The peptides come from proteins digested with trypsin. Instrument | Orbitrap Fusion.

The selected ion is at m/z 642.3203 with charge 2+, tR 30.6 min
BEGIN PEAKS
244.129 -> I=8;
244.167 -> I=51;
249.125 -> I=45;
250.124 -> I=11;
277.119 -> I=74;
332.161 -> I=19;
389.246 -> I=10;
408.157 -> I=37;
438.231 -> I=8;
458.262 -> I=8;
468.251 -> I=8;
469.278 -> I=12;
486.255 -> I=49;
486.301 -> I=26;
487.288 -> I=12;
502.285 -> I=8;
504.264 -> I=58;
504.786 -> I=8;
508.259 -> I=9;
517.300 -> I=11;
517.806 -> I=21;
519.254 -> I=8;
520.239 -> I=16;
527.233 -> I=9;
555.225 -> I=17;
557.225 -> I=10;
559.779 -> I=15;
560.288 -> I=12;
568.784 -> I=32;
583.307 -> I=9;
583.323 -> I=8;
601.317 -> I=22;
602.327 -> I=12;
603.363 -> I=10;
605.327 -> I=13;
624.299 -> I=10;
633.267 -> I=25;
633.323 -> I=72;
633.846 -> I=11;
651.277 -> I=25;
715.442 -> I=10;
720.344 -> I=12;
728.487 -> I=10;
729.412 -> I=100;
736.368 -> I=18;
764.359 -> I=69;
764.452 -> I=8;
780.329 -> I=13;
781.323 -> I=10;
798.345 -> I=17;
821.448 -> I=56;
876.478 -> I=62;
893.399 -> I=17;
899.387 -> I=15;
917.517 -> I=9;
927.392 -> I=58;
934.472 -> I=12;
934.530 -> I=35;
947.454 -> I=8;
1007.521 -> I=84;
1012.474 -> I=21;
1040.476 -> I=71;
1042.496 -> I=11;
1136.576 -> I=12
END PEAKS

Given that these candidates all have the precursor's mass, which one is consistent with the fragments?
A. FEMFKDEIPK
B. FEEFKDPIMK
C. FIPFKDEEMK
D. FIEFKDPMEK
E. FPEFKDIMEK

A

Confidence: 0.99
Fragment assignments: y6 = 729.412; y8 = 1007.521; b2 = 277.119; p-H2O++ = 633.323; b8 = 1040.476; y7 = 876.478; y8++ = 504.264; b7 = 927.392; y2 = 244.167; int(KDEI) = 486.255; a2 = 249.125; b3 = 408.157; y9++ = 568.784; y5 = 601.317; a8 = 1012.474; b6 = 798.345; b4 = 555.225; int(FKDE) = 520.239; y9-H2O++ = 559.779; b6-H2O = 780.329; y9 = 1136.576; b6-NH3 = 781.323; a4 = 527.233; y5-H2O = 583.307; int(KD) = 244.129